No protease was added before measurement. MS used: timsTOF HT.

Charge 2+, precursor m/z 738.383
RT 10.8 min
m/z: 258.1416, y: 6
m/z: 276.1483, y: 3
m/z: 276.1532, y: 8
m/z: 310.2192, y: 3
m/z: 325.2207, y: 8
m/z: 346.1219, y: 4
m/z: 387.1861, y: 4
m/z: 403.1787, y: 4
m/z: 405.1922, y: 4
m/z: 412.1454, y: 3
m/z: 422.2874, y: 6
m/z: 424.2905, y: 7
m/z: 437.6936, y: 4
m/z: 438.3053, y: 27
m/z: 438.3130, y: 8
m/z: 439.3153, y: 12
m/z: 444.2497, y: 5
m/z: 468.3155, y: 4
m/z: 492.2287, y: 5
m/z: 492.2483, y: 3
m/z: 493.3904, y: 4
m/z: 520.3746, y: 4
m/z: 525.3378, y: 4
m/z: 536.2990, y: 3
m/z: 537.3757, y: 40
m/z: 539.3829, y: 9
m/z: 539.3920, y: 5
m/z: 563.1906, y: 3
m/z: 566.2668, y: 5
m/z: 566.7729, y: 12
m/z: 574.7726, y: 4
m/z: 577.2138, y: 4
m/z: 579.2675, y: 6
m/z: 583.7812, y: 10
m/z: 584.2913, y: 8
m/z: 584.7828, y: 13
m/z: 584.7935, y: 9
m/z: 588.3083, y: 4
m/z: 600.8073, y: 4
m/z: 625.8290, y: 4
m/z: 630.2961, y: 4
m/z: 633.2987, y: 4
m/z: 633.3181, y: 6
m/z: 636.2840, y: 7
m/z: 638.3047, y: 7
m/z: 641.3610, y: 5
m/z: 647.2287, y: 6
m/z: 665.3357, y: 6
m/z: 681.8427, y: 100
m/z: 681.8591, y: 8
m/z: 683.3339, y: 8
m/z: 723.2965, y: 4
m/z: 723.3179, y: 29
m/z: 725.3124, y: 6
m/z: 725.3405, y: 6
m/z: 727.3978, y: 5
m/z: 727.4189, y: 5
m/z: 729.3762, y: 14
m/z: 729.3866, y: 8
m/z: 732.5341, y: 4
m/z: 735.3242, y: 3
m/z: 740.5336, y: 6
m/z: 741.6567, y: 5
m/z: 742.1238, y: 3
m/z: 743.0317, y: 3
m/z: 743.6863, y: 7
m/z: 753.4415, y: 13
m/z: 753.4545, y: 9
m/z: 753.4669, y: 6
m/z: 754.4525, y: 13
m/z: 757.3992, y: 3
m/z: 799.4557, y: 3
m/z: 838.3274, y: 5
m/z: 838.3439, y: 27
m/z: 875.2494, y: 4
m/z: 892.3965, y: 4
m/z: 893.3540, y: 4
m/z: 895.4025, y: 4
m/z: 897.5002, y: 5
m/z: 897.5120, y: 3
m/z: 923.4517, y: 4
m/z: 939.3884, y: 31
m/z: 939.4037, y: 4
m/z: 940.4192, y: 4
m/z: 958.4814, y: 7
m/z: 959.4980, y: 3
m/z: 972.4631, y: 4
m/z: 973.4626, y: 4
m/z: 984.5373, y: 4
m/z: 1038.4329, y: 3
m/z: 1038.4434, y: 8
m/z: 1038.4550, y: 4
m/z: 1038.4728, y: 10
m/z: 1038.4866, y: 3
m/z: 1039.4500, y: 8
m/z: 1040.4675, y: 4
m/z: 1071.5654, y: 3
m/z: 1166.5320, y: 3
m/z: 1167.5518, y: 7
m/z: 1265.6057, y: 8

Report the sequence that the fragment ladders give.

The uncharged mass of the precursor at m/z 738.383 (2+) is 1474.751 Da.

y series, C-terminal residue first, counted from water plus a proton (19.018):
y2 276.1532: +257.1354 = possibly A + W, or E + K, or R + T (order not shown)
y3 405.1922: +129.0390 = E
y4 492.2287: +87.0365 = S
y5 579.2675: +87.0388 = S
y6 636.2840: +57.0165 = G
y7 723.3179: +87.0339 = S
y8 838.3439: +115.0260 = D
y9 939.3884: +101.0445 = T
y10 1038.4550: +99.0666 = V
y11 1166.5320: +128.0770 = K
y12 1265.6057: +99.0737 = V
Delta (MH+ - last y): 210.15 = possibly L/I + P (order not shown)

For the b series, read from the N-terminus and start from a proton (1.007):
b? 438.3053: +437.2980 = an open gap
b? 537.3757: +99.0704 = V
b? 753.4545: +216.0788 = possibly C + L/I, or D + T, or E + S (order not shown)
b? 897.5002: +144.0457 = possibly G + S (order not shown)
b? 984.5373: +87.0371 = S
b? 1071.5654: +87.0281 = S
From the last b ion to the whole peptide (MH+, less water): 386.18 = an open gap

What the steps support is (210.15 Da)VKVTDSGSSE(257.1354 Da); they leave the rest open.

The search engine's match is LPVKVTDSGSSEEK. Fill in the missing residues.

210.15 Da is LP, whose residues add up to 210.137.
257.1354 Da is EK, whose residues add up to 257.138.
Its calculated mass is 1474.752 Da, and the precursor gives 1474.751.

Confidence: 0.99
Peak assignments: y2 +EK = 276.15 | y3 +E = 405.19 | y4 +S = 492.23 | y5 +S = 579.27 | y6 +G = 636.28 | y7 +S = 723.32 | y8 +D = 838.34 | y9 +T = 939.39 | y10 +V = 1038.46 | y11 +K = 1166.53 | y11++ = 583.78 | y12 +V = 1265.61 | y12++ = 633.32 | y13++ +P = 681.84 | b4 = 438.31 | b5 +V = 537.38 | b7 +TD = 753.45 | b9 +SG = 897.50 | b10 +S = 984.54 | b11 +S = 1071.57 | b12++ +E = 600.81 | b13++ +E = 665.34 | y2-H2O = 258.14 | y3-H2O = 387.19 | y11-H2O++ = 574.77 | precursor-H2O++ = 729.38 | int(PVK) = 325.22 | int(SEE) = 346.12 | int(VTDS) = 403.18 | int(PVKV) = 424.29 | int(PVKVT) = 525.34